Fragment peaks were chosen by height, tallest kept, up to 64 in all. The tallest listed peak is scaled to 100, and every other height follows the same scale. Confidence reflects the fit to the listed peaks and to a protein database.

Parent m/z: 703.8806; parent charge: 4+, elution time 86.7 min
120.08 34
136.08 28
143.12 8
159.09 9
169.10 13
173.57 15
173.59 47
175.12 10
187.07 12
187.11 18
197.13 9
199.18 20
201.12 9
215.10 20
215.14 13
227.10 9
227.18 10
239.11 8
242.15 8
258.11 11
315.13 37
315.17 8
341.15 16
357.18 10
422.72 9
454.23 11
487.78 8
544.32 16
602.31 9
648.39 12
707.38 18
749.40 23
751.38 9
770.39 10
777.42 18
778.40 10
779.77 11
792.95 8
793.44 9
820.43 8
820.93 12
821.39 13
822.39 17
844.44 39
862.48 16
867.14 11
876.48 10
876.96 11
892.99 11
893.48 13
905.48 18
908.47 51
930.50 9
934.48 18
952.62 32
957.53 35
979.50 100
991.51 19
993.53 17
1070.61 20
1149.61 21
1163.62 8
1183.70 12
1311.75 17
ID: VDVYITHSLAESSVQILIHYGQAIR [0.99]
Elemental formula: C127H202N34O38
Mass error: +0.5 ppm
Backbone bonds with an ion: 12 of 24
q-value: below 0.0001
Taxon: Mus musculus
Fragment matches:
imm Y: 136.08
y_1: 175.12
a_2: 187.11
b_2: 215.10
internal-SVQ: 315.17
y_7++: 422.72
y_5: 544.32
y_6: 707.38
b_14++: 751.38
y_14++: 792.95
y_7: 844.44
y_16++: 892.99
y_16++ iso1: 893.48
y_8: 957.53
y_9: 1070.61
b_21++: 1163.62
y_10: 1183.70
y_11: 1311.75

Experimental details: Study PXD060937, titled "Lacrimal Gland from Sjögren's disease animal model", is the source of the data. Origin (species): Mus musculus. Recorded for this sample: material: lacrimal gland; strain: BALB/c; health: healthy control; time: 38 weeks of age; extract: urea lysate, S-Trap tryptic digest. The peptides result from digestion with trypsin. Setup: Orbitrap Fusion ETD, HCD.